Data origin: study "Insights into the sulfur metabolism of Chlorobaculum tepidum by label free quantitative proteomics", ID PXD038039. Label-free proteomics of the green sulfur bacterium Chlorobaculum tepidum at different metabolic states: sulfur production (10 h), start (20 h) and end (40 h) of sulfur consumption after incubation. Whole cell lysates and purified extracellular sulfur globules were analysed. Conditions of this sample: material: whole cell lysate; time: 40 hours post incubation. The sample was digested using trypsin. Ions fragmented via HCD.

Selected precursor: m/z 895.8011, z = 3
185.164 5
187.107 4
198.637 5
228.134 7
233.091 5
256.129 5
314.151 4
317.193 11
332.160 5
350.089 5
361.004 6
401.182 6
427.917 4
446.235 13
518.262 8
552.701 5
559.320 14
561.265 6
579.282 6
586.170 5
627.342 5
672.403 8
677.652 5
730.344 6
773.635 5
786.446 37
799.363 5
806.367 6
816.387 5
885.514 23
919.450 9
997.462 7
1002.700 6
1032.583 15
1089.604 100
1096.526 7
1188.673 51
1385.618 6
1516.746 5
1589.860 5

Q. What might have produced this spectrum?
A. YSLTNPASYVSSNIVGFVNLLEAAR [confident, 99%]

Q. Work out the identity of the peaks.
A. 1089.604 y10, 1188.673 y11, 786.446 y7, 885.514 y8, 1032.583 y9, 559.320 y5, 446.235 y4, 317.193 y3, 672.403 y6, 518.262 int. PASYV, 228.134 int. NI, 1096.526 b10, 997.462 b9, 561.265 b5-H2O, 579.282 b5, 730.344 b7-NH3, 1589.860 y15, 256.129 int. PAS, 816.387 b8-H2O, 233.091 b2-H2O, 187.107 int. VS